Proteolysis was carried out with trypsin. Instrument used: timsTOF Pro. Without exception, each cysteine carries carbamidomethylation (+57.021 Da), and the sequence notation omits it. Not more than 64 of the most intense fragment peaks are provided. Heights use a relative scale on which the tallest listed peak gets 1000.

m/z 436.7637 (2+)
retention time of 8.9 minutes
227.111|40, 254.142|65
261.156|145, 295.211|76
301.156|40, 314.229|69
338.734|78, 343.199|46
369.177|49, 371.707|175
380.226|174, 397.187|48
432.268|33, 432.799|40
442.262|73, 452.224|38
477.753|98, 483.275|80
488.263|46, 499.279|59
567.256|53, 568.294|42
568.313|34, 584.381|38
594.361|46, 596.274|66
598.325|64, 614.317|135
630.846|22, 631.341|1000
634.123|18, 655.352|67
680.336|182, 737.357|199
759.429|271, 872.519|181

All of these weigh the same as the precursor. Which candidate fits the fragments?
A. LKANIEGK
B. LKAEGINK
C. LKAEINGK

Answer: B, LKAEGINK.

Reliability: confident, 98%
Assigned peaks: y_2 (261.156), b_3-H2O (295.211), y_7-NH3^2+ (371.707), y_7^2+ (380.226), b_4 (442.262), b_5 (499.279), b_6-H2O (594.361), y_6-NH3 (614.317), y_6 (631.341), y_7 (759.429), precursor (872.519)